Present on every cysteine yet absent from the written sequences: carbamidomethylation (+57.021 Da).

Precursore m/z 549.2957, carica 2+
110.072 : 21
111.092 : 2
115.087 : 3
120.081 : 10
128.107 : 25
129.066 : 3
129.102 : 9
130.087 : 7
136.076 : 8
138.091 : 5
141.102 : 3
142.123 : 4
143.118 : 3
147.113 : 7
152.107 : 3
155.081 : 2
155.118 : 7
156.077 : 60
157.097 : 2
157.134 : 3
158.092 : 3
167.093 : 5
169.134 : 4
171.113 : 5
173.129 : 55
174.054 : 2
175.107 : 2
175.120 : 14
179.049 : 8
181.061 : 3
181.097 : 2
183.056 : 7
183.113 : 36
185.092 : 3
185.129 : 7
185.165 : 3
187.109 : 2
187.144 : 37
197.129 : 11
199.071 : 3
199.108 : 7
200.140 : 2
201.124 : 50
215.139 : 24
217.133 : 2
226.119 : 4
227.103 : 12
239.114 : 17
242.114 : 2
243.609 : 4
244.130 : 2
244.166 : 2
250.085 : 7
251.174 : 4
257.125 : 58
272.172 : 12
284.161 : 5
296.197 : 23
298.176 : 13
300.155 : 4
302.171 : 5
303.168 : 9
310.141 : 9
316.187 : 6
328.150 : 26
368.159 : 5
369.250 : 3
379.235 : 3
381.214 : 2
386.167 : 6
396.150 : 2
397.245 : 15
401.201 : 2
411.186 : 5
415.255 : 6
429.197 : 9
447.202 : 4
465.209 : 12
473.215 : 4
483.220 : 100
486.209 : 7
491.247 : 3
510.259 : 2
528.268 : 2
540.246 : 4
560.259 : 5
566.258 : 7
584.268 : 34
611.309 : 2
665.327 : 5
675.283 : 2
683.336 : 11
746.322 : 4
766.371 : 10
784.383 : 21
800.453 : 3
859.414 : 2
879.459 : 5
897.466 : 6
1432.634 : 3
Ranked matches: {"VTLTVTPETH": "secure"}
Modified residues: none; Elemental formula: C48H80N12O17; Monoisotopic mass: 1096.5764 Da; Intensity explained: 72%; Cleavages seen: 8 of 9; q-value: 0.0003; Precursor neutral mass: 1096.577 Da; Order not fixed by the main ion series: V1-T2
What each peak is: 483.220 [y4] | 156.077 [y1] | 257.125 [y2] | 173.129 [a2] | 201.124 [b2] | 187.144 [internal TL-28] | 183.113 [b2-18] | 584.268 [y5] | 328.150 [internal TPE] | 215.139 [internal TL] | 296.197 [b3-18] | 110.072 [imm H] | 784.383 [y7] | 239.114 [y2-18] | 397.245 [b4-18] | 298.176 [internal VTP] | 227.103 [internal PE] | 465.209 [y4-18] | 683.336 [y6] | 197.129 [internal TL-18] | 766.371 [y7-18] | 310.141 [internal TPE-18] | 429.197 [internal TPET] | 566.258 [y5-18] | 199.108 [internal TP] | 897.466 [y8] | 386.167 [y3] | 316.187 [internal TLT] | 415.255 [b4] | 284.161 [internal TVT-18] | 879.459 [y8-18] | 171.113 [internal TP-28] | 665.327 [y6-18] | 368.159 [y3-18] | 302.171 [internal TVT] | 181.097 [internal TP-18]

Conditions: Organisms in this study: Spodoptera frugiperda and Trichoplusia ni. Enzyme used for proteolysis: trypsin. Processing: isotope clusters collapsed and converted to charge 1; other peaks left as measured.